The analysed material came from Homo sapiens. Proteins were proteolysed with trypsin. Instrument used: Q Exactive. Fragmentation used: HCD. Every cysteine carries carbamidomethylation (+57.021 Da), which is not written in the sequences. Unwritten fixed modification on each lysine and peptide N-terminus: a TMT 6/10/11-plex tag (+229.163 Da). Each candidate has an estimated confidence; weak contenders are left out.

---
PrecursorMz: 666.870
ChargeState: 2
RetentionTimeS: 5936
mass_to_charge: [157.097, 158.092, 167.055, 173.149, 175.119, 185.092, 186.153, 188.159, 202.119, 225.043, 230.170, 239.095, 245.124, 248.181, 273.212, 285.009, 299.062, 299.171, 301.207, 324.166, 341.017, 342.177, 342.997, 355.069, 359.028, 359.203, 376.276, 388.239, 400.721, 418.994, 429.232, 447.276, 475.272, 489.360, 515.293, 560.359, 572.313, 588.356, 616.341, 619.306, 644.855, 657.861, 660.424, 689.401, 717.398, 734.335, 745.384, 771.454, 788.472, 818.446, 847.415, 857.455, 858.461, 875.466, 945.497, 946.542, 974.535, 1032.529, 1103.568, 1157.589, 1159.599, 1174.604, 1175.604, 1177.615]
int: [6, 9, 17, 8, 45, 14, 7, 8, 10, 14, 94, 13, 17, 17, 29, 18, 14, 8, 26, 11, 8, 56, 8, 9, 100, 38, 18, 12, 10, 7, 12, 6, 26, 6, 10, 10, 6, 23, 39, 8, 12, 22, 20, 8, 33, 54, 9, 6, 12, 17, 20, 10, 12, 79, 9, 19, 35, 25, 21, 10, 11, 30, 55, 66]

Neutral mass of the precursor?
With 1.00728 as the proton mass, (m/z − 1.00728) × 2 = 1331.725 Da.

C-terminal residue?
That is arginine (R).

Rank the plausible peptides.
1. ASTLESGVPSR - 0.98

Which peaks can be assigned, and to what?
230.170 → tag ion
875.466 → b7
342.177 → y3-NH3
175.119 → y1
359.203 → y3
974.535 → b8
273.212 → a1
301.207 → b1
1032.529 → y10
657.861 → parent-H2O++
946.542 → a8
818.446 → b6
245.124 → y2-NH3
388.239 → b2
857.455 → b7-H2O
515.293 → y5
945.497 → y9
158.092 → y1-NH3

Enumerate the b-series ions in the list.
b1, b2, b6, b7 and b8.

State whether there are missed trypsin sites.
The peptide contains none.